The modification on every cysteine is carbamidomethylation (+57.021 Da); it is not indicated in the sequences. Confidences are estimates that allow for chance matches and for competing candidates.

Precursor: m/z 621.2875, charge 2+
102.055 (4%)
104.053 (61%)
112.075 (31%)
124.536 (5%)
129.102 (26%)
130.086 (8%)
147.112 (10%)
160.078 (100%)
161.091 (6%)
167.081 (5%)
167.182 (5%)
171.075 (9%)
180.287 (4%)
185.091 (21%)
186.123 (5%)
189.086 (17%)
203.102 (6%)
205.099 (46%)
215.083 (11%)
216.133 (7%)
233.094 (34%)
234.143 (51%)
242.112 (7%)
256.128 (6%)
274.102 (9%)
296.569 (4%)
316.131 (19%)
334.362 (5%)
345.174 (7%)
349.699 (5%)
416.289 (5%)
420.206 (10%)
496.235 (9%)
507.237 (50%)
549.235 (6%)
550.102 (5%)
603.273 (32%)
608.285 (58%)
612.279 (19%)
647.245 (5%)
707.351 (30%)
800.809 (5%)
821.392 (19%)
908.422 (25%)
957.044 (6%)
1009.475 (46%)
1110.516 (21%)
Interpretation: MTTSNVTSGESK (almost certain, 99%)
Chemical formula: C48H84N14O22S | Theoretical neutral mass: 1240.5605 Da | Precursor mass error: -0.1 ppm | Explained intensity: 72% | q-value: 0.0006 | Species: Brugia malayi | Order not fixed by the main ion series: G9-E10
Assignments:
- y1, 147.112
- y2, 234.143
- y4, 420.206
- y5, 507.237
- y6, 608.285
- y7, 707.351
- y8, 821.392
- y9, 908.422
- y10, 1009.475
- y11, 1110.516
- b2, 233.094
- y1-H2O, 129.102
- y1-NH3, 130.086
- y2-H2O, 216.133
- y3-H2O, 345.174
- y10-H2O++, 496.235
- b2-H2O, 215.083
- b3-H2O, 316.131
- a2, 205.099
- p-H2O++, 612.279
- int. TS-CO, 161.091
- int. TS-H2O, 171.075
- int. TT-H2O, 185.091
- int. TS, 189.086
- int. TT, 203.102
- int. SGE, 274.102
- E immonium, 102.055
- M immonium, 104.053

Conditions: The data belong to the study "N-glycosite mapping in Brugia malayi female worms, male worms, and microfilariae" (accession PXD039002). Material from Brugia malayi was analysed. Sample details: material: whole worms; time: adult female; treatment: PNGase F deglycosylation in 18O water; extract: total tryptic peptides (no enrichment). The protease used was trypsin. Measured on Q Exactive (HCD).